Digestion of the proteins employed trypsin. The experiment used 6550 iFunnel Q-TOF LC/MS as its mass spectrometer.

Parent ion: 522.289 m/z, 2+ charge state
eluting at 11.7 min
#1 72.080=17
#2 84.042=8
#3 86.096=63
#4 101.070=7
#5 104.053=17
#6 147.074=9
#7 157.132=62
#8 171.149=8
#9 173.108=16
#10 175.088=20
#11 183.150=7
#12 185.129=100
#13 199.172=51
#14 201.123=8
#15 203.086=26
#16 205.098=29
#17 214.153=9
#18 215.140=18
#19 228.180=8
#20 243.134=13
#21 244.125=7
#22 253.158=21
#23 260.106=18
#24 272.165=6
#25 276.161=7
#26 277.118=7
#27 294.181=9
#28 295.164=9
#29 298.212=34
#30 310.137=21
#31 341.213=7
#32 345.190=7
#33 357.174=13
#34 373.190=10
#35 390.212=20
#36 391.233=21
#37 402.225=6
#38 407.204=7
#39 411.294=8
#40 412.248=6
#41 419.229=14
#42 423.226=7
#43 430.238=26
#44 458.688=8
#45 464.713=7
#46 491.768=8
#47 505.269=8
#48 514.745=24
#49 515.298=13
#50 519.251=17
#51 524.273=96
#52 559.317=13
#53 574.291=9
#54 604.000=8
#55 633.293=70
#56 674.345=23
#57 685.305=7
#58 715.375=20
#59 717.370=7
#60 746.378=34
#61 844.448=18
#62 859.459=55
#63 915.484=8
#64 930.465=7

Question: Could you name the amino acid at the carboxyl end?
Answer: Arginine, written R.

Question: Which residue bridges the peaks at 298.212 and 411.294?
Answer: The residue mass of leucine or isoleucine (L/I) is 113.084, which matches the gap of 113.082.

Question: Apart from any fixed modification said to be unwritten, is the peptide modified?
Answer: No, none.

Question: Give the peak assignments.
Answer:
| m/z | ion |
|---|---|
| 390.212 | y3+ |
| 519.251 | y4+ |
| 633.293 | y5+ |
| 746.378 | y6+ |
| 859.459 | y7+ |
| 430.238 | y7++ |
| 185.129 | b2+ |
| 298.212 | b3+ |
| 411.294 | b4+ |
| 157.132 | a2+ |
| 357.174 | int(INE) |
| 86.096 | immonium L/I |

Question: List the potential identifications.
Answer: AILINENTR (0.90)

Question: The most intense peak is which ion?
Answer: m/z 185.129 is assigned as b2+, that is, the first 2 residues (AI), charge 1+.

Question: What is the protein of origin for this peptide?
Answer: Succinate--CoA ligase [ADP-forming] subunit alpha (mtkB, G4T3S4), residues 2 to 10.